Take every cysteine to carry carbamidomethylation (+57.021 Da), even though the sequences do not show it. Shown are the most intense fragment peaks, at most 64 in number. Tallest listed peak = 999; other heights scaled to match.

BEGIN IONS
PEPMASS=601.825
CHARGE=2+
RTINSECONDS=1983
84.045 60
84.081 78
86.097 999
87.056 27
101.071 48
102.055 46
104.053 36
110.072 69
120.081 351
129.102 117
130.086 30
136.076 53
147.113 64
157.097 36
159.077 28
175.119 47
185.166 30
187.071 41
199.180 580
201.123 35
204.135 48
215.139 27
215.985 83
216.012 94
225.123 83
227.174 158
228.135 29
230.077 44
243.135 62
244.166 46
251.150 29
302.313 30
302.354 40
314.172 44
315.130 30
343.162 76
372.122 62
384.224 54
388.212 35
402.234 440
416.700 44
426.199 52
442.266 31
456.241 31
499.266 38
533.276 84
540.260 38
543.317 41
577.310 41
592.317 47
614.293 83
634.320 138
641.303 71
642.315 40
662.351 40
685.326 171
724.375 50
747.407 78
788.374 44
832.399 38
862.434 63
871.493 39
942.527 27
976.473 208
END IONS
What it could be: {"LINDLTMPTGK": "almost certain, 99%"}
Chemical formula: C52H91N13O17S; Explained intensity: 59%; From protein: Dynamin GTPase (QR46_4229, A0A132NNZ5); Location: 482-492; Order not shown by the fragments: P8-T9
Labelled peaks:
immonium K-NH3: 84.081
immonium L/I: 86.097
immonium N: 87.056
immonium M: 104.053
y1-H2O: 129.102
y1-NH3: 130.086
y1: 147.113
internal TG: 159.077
a2: 199.180
y2: 204.135
internal LT: 215.139
b2: 227.174
internal IN: 228.135
internal ND: 230.077
internal IND: 343.162
y4-H2O: 384.224
y4: 402.234
b4: 456.241
y5: 533.276
y6: 634.320
y7: 747.407
y8: 862.434
y9: 976.473

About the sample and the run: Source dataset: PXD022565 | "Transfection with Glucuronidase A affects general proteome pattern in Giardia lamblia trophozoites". Sample: Giardia duodenalis assemblage B. Recorded for this sample: strain: WBC6; material: trophozoites; genotype: wild type (untransfected); medium: modified TYI-S-33. The sample was digested using trypsin. Setup: Q Exactive HF, HCD.